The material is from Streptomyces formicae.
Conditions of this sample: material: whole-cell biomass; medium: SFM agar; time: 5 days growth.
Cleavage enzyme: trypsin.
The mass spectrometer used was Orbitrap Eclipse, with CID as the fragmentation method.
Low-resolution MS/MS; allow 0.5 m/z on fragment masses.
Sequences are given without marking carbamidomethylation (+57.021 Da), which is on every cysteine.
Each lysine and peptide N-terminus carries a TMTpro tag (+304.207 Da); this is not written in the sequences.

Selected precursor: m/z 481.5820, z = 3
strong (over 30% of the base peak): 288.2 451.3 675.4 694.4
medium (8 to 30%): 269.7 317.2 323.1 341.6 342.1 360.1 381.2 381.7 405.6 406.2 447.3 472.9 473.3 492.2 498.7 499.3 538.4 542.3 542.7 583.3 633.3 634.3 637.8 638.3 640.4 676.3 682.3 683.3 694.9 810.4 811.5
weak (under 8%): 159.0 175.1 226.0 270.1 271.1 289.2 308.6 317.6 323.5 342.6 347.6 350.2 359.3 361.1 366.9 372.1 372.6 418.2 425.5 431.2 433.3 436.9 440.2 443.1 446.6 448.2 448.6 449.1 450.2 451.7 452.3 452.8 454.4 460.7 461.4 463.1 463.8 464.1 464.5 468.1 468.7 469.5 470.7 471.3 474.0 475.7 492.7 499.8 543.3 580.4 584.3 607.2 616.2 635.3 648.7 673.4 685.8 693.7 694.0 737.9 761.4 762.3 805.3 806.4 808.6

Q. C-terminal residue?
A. That is arginine (R).

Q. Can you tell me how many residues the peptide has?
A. Residue count: 9.

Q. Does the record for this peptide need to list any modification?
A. Nope.

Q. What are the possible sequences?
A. {"YDVQWSGQR": "confident"}

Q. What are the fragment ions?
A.
* 159.0 = Imm-W
* 175.1 = y1
* 317.2 = y5^2
* 360.1 = y3
* 361.1 = y3 iso1
* 381.2 = y6^2
* 405.6 = b4^2
* 440.2 = a1
* 447.3 = y4
* 448.2 = y4 iso1
* 498.7 = b5^2
* 542.3 = b6^2
* 583.3 = b2
* 584.3 = b2 iso1
* 633.3 = y5
* 682.3 = b3
* 683.3 = b3 iso1
* 761.4 = y6
* 810.4 = b4
* 811.5 = b4 iso1

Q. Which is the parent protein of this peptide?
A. Putative secreted protein (KY5_0172, A0A291Q0G6), residues 467 to 475.

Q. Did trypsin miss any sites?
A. No site was missed.